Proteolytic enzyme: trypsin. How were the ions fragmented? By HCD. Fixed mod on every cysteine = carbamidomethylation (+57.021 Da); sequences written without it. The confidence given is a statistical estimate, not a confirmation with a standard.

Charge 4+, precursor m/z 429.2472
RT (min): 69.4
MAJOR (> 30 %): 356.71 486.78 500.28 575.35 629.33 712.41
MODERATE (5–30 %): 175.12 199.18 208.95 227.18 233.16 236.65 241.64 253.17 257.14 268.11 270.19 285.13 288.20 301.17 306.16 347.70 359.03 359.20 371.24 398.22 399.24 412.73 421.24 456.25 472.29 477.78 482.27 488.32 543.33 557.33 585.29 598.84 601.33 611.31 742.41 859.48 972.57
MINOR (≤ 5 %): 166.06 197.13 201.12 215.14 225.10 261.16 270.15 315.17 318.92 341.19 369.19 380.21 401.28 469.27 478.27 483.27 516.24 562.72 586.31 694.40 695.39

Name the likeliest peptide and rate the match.
LRETEILFHSSLLR (prob. 0.99)

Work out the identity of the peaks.
175.12 y1, 199.18 IL-CO internal, 201.12 SL internal, 225.10 HS internal, 227.18 IL internal, 233.16 LF-CO internal, 241.64 b4-H2O²⁺, 253.17 b2-NH3, 257.14 FH-CO internal, 261.16 LF internal, 270.19 b2, 285.13 FH internal, 288.20 y2, 306.16 b5-H2O²⁺, 315.17 b5²⁺, 347.70 y6-H2O²⁺, 356.71 y6²⁺, 371.24 a3, 398.22 LFH internal, 399.24 b3, 401.28 y3, 421.24 y7-H2O²⁺, 472.29 a4, 477.78 y8-H2O²⁺, 478.27 y8-NH3²⁺, 486.78 y8²⁺, 488.32 y4, 500.28 b4, 543.33 y9²⁺, 575.35 y5, 598.84 y10-H2O²⁺, 601.33 a5, 611.31 b5-H2O, 629.33 b5, 694.40 y6-H2O, 695.39 y6-NH3, 712.41 y6, 742.41 b6, 859.48 y7, 972.57 y8

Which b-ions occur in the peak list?
b2, b3, b4, b5 and b6.

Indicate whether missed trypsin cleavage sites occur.
Number missed: 1, directly after R2.

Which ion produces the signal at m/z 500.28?
The peak at m/z 500.28 belongs to b4, i.e. the first 4 residues (LRET), charge 1+.

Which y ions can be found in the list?
y1, y2, y3, y4, y5, y6, y7, y8 and y9.